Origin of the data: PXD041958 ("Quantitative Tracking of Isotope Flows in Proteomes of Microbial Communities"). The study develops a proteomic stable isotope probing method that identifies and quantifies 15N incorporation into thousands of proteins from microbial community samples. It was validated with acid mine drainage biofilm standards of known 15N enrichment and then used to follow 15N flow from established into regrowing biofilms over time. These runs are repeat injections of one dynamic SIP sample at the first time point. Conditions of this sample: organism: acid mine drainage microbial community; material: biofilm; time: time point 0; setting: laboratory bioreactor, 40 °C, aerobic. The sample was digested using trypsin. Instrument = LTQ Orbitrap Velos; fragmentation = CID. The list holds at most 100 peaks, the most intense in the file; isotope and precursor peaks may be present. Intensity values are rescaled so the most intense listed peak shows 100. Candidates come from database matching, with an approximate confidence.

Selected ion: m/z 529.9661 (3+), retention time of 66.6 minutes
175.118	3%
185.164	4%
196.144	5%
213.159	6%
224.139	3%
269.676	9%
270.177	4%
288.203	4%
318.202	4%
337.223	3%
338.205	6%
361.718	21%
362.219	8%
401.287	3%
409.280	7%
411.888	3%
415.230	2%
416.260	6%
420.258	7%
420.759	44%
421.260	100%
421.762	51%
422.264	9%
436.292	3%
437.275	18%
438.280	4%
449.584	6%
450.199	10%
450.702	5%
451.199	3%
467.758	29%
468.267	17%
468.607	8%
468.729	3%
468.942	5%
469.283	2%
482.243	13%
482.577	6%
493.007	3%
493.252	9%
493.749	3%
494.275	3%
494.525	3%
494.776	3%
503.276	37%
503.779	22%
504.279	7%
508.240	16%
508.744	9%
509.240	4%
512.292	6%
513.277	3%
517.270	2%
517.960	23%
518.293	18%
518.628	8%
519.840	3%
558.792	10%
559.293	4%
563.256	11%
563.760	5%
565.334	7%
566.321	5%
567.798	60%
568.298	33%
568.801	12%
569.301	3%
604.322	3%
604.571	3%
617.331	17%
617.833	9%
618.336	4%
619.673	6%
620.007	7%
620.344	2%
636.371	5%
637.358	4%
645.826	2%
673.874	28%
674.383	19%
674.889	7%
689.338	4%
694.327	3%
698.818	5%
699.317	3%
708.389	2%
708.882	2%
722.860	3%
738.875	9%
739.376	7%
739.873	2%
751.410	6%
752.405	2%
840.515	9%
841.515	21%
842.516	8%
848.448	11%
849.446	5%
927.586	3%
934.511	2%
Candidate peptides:
1. QILVQ(deam)APDSPHILR | secure
Monoisotopic mass: 1586.8780 Da
Bond coverage: 11 of 13
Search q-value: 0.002
Observed mass: 1586.876 Da
Assigned peaks: {"175.118": "y(1)", "224.139": "b(2)-H2O", "269.676": "y(4)++", "270.177": "y(4)++ M+1", "288.203": "y(2)", "318.202": "y(5)++", "337.223": "b(3)-H2O", "338.205": "b(3)-NH3", "361.718": "y(6)++", "362.219": "y(6)++ M+1", "401.287": "y(3)", "411.888": "y(11)+++", "436.292": "b(4)-H2O", "437.275": "b(4)-NH3", "438.280": "b(4)-NH3 M+1", "449.584": "y(12)+++", "467.758": "y(8)++", "494.275": "y(9)-H2O++", "494.776": "y(9)-H2O++ M+1", "503.276": "y(9)++", "503.779": "y(9)++ M+1", "504.279": "y(9)++ M+2", "558.792": "y(10)-H2O++", "559.293": "y(10)-H2O++ M+1", "565.334": "b(5)-H2O", "566.321": "b(5)-NH3", "567.798": "y(10)++", "568.298": "y(10)++ M+1", "568.801": "y(10)++ M+2", "569.301": "y(10)++ M+3", "617.331": "y(11)++", "617.833": "y(11)++ M+1", "618.336": "y(11)++ M+2", "636.371": "b(6)-H2O", "637.358": "b(6)-NH3", "673.874": "y(12)++", "848.448": "b(8)-H2O", "849.446": "b(8)-H2O M+1", "934.511": "y(8)"}